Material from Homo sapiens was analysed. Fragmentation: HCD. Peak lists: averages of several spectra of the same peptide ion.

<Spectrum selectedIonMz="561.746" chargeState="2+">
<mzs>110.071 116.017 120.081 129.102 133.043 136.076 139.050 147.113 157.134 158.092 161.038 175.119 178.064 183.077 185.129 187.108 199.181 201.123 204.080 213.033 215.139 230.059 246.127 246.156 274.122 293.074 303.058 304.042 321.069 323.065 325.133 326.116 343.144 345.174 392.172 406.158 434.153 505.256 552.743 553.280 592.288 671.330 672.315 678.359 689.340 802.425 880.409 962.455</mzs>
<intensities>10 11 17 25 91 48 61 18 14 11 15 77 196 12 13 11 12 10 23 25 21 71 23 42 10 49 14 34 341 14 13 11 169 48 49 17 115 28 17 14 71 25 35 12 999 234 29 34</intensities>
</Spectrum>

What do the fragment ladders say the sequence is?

The precursor ion at m/z 561.746 carries charge 2+, so its neutral mass is 1121.477 Da.

y ions in order from the C-terminus, measured from water plus a proton (19.018):
y1 175.119: +156.101 = R
y3 392.172: +217.053 = possibly C + N (order not shown)
y4 505.256: +113.084 = L/I
y5 592.288: +87.032 = S
y6 689.340: +97.052 = P
y7 802.425: +113.085 = L/I
y? 962.455: +160.030 = possibly C + G (order not shown)
How far from the last y ion to MH+? 160.03 = possibly C + G (order not shown)

For the b series, read from the N-terminus and start from a proton (1.007):
b? 321.069: +320.062 = a gap that this step does not resolve
b? 434.153: +113.084 = L/I

The steps fix [gap 160.03][gap 160.030]LPSL[gap 217.053]R, where a mass stands for residues that they leave open. L is written for L/I.

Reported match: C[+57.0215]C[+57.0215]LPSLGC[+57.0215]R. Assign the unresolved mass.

160.03 Da is C[+57.0215], whose residues add up to 160.031.
160.030 Da is C[+57.0215], whose residues add up to 160.031.
217.053 Da is GC[+57.0215], whose residues add up to 217.052.
The peptide's calculated mass is 1121.478 Da.

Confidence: 0.99
Explained peaks: 133.04 is a1, 158.09 is y1-NH3, 175.12 is y1, 201.12 is internal SL, 246.13 is internal C[+57.0215]L-CO, 274.12 is internal C[+57.0215]L, 293.07 is a2, 303.06 is b2-H2O, 321.07 is b2, 345.17 is y6 2+, 392.17 is y3, 406.16 is a3, 434.15 is b3, 505.26 is y4, 552.74 is prec-H2O 2+, 592.29 is y5, 671.33 is y6-H2O, 672.32 is y6-NH3, 689.34 is y6, 802.43 is y7, 962.46 is y8